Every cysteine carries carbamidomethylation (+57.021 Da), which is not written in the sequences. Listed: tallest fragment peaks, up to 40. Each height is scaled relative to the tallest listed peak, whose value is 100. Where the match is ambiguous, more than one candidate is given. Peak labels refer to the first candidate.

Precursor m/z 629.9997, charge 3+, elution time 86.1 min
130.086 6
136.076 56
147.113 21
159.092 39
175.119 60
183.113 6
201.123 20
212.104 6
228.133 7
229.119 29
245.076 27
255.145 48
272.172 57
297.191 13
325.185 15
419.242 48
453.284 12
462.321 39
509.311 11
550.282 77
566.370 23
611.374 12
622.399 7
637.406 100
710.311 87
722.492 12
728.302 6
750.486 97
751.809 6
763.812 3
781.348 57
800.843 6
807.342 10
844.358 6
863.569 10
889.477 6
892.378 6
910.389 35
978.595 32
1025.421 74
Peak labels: y1 at 175.119 | internal-LD-CO at 201.123 | internal-PGG at 212.104 | internal-GGI at 228.133 | internal-LD at 229.119 | internal-DE at 245.076 | y2-NH3 at 255.145 | y2 at 272.172 | internal-PGGI at 325.185 | y3 at 419.242 | b5 at 453.284 | internal-PGGIIA at 509.311 | y4 at 550.282 | b6 at 566.370 | b7 at 637.406 | y5 at 710.311 | a8 at 722.492 | b8 at 750.486 | y6 at 781.348 | b9 at 863.569 | y7-H2O at 892.378 | y7 at 910.389 | b10 at 978.595 | y8 at 1025.421
Peptide call: KPGGIIALLDEACMFPR
Probability: 0.99
PTMs: only the fixed ones | Elemental formula: C84H138N22O23S2 | Calculated mass: 1886.9747 Da | Error: +1.4 ppm | Matched intensity: 80% | Bonds covered: 12 of 16 | Observed mass: 1886.977 Da

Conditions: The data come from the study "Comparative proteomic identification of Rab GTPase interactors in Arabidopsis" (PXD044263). Species: Arabidopsis thaliana. Liquid-grown seedling roots treated with NAA; DTSSP crosslinking, microsome solubilisation in CHAPS, anti-GFP magnetic bead co-IP; short SDS-PAGE, in-gel trypsin digestion; C18 nanoLC 60 min gradient, Q Exactive HF, top-12 HCD. Recorded for this sample: strain: Col-0; material: roots; treatment: naphthyl acetic acid; dose: 5 µM; time: 3 days after treatment (17 days growth); medium: 0.3x Murashige and Skoog, 1% sucrose, liquid; extract: anti-GFP co-immunoprecipitation of crosslinked microsomes. For digestion, trypsin was used.